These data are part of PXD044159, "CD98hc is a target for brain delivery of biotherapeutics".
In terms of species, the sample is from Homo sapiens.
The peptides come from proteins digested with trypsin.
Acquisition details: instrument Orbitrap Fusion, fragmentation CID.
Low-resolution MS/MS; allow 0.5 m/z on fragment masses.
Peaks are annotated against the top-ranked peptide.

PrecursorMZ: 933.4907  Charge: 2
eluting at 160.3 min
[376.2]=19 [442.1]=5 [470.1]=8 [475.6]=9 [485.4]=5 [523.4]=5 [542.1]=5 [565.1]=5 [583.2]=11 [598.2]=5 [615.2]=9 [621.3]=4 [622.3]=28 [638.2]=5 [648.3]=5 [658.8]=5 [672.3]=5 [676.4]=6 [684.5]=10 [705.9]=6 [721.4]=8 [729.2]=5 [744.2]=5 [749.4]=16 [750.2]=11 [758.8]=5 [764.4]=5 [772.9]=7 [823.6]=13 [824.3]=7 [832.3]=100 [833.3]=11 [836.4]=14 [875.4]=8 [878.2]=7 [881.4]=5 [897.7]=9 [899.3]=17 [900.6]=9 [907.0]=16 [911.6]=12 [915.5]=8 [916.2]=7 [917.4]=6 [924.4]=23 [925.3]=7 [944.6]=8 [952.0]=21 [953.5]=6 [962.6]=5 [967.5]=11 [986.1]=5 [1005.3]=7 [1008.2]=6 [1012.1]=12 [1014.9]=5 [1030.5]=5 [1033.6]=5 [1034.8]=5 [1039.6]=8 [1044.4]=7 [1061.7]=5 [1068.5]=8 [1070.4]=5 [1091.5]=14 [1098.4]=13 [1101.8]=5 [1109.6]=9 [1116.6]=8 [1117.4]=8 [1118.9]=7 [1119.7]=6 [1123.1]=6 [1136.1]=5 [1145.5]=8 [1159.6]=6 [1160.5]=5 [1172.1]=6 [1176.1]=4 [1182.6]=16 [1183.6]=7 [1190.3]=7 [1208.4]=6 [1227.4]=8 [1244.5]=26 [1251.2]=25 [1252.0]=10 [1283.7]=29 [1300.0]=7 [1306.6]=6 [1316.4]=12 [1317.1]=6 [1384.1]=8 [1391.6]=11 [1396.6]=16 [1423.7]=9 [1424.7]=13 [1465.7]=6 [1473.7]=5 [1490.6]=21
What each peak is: 376.2 [y1 +K(tmt)] | 622.3 [y3 +FV] | 721.4 [y4 +V] | 836.4 [y5 +D] | 967.5 [y6 +M] | 1068.5 [y7 +T] | 1182.6 [y8 +N] | 1283.7 [y9 +T] | 1396.6 [y10 +L] | 832.3 [y13²⁺ +PGL] | 470.1 [b5] | 583.2 [b6 +L] | 899.3 [b9 +TNT] | 1030.5 [b10 +M] | 1145.5 [b11 +D] | 1244.5 [b12 +V] | 1391.6 [b13 +F] | 1490.6 [b14 +V] | 1227.4 [b12-NH3] | 1473.7 [b14-NH3] | 442.1 [a5] | 1117.4 [a11] | 924.4 [p-H2O²⁺] | 1183.6 [y8 isotope]
Assignment: SDPGLLTNTMDVFVK(tmt)
Confidence: fairly high
Other candidates: none in contention
Modified residues: a TMT 6/10/11-plex tag on K15
Molecular formula: C80[13C]4H137N18[15N]O26S
Calculated monoisotopic mass: 1864.9807 Da
Explained intensity: 41%
Bond coverage: 11 of 14
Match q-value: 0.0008
From protein: DNA-dependent protein kinase catalytic subunit (PRKDC, P78527)
Position in protein: 3993-4007
Species: Homo sapiens
Neutral mass: 1864.967 Da
Order not fixed by the main ion series: S1-D2, P3-L5